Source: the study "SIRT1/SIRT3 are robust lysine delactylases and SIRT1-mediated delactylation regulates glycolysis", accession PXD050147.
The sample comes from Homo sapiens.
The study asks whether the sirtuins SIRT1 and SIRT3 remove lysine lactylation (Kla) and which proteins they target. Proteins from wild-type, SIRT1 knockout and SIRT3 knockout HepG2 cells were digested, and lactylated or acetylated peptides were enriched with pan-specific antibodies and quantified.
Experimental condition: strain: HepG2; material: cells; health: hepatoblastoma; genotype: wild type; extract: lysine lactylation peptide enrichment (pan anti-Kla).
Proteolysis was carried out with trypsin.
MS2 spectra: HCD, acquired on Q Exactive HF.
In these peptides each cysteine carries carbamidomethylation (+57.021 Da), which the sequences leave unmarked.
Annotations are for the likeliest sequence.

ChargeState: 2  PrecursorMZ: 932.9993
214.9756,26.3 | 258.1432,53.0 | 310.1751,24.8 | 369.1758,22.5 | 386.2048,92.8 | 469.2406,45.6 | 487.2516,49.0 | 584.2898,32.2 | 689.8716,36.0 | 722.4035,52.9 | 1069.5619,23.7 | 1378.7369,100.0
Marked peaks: 310.1751: y2 +YK; 722.4035: y6; 1378.7369: y13; 689.8716: y13^2; 258.1432: b2 +K[Lactyl]G; 386.2048: b3 +Q; 487.2516: b4 +T; 369.1758: b3-NH3; 469.2406: b4-H2O
Proposed sequence: K[Lactyl]GQTPGGAQFVGLELYK (prob. 40%)